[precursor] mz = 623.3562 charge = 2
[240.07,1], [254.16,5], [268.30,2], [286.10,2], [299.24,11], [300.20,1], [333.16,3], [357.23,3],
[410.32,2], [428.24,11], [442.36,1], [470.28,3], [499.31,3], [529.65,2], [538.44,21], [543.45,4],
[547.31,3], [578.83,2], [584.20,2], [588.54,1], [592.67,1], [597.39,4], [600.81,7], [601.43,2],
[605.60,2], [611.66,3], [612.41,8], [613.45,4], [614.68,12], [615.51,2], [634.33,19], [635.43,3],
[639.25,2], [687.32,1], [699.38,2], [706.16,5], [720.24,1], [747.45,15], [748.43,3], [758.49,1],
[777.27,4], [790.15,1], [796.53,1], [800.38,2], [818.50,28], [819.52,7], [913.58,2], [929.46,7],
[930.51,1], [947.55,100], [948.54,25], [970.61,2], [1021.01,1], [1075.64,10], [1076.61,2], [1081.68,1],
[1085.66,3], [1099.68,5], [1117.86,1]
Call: (cam)-IKEAISTIGEK
Estimated probability: 80%
Neutral mass: 1244.698 Da
Peak identities: 333.16 [y3]; 547.31 [y5]; 634.33 [y6]; 747.45 [y7]; 818.50 [y8]; 947.55 [y9]; 1075.64 [y10]; 538.44 [y10^2]; 299.24 [b2]; 428.24 [b3]; 499.31 [b4]; 612.41 [b5]; 699.38 [b6]; 913.58 [b8]; 970.61 [b9]; 1099.68 [b10]; 929.46 [y9-H2O]; 614.68 [precursor-H2O^2]; 613.45 [b5 iso1]; 635.43 [y6 iso1]; 748.43 [y7 iso1]; 819.52 [y8 iso1]; 948.54 [y9 iso1]; 1076.61 [y10 iso1]

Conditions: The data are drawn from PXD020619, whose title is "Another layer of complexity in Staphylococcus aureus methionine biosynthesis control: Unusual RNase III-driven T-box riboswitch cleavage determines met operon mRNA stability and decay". The sample material stems from Staphylococcus aureus subsp. aureus str. Newman. Sample details: strain: Newman; material: cells; medium: chemically defined medium without methionine; treatment: methionine addition after methionine deprivation; dose: 10 mM methionine; time: 240 min after methionine addition; method: Orbitrap Elite, label-free. Digested with trypsin. Method used for fragmentation: CID. MS2 resolution: low (0.5 m/z tolerance).